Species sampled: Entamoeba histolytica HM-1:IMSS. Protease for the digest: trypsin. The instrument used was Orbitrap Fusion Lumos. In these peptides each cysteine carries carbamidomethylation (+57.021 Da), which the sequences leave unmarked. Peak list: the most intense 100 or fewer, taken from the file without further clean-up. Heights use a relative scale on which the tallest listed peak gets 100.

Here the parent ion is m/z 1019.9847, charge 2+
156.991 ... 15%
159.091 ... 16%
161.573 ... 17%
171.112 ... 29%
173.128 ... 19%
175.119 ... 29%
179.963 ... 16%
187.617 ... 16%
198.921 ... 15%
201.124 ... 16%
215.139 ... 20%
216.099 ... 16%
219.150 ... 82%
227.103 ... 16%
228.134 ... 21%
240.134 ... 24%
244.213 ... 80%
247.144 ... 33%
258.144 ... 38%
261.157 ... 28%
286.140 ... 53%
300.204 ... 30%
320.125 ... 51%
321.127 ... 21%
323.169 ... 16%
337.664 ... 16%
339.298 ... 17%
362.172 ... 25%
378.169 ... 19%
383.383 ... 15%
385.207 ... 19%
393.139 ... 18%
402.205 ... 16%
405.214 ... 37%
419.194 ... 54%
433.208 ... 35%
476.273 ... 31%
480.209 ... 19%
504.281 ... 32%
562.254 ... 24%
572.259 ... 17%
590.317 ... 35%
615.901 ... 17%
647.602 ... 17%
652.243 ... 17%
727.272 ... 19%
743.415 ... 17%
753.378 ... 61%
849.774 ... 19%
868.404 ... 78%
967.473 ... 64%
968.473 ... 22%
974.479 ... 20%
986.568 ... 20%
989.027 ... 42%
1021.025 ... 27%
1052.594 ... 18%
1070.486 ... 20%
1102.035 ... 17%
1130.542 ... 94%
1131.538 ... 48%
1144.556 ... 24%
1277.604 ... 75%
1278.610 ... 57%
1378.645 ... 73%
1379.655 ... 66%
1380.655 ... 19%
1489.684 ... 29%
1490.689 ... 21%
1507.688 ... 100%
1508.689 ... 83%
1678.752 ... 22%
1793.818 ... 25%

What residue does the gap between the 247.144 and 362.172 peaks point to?
It works out to 115.028, which fits aspartate (D) (residue mass 115.027).

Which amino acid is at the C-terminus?
K, that is, lysine.

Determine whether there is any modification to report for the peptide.
Nope.

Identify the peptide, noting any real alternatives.
VFDGIETFYVDYNSLEK, probability 0.99

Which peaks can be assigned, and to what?
476.273 = y4, 590.317 = y5, 753.378 = y6, 868.404 = y7, 967.473 = y8, 1130.542 = y9, 1277.604 = y10, 1378.645 = y11, 1507.688 = y12, 247.144 = b2, 362.172 = b3, 419.194 = b4, 258.144 = y2-H2O, 1489.684 = y12-H2O, 219.150 = a2, 171.112 = internal-GI, 173.128 = internal-SL-CO, 201.124 = internal-SL, 286.140 = internal-DGI, 320.125 = internal-FDG, 378.169 = internal-ETF, 393.139 = internal-DYN, 433.208 = internal-FDGI, 321.127 = internal-FDG iso1, 968.473 = y8 iso1, 1131.538 = y9 iso1, 1278.610 = y10 iso1, 1379.655 = y11 iso1, 1380.655 = y11 iso2, 1490.689 = y12-H2O iso1, 1508.689 = y12 iso1